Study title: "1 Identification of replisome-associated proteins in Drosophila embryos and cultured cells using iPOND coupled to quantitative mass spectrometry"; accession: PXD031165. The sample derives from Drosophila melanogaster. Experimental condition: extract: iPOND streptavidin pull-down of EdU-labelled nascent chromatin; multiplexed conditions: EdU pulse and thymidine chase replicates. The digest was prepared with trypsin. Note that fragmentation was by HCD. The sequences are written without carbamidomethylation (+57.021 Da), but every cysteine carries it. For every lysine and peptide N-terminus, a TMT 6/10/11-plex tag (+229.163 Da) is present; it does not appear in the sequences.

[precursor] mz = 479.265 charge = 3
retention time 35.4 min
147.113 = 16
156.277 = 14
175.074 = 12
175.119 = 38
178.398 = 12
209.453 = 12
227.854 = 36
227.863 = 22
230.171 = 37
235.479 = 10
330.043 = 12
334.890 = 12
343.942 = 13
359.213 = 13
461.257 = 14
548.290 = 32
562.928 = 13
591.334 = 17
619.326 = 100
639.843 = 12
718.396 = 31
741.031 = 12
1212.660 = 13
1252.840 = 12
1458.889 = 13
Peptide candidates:
- SSGSAVVSGGSRR (0.80)
- another sequence or form (0.20)
Interpreted peaks: 619.326 = b5, 175.119 = y1, 230.171 = cleaved tag, 548.290 = b4, 718.396 = b6, 591.334 = a5, 461.257 = b3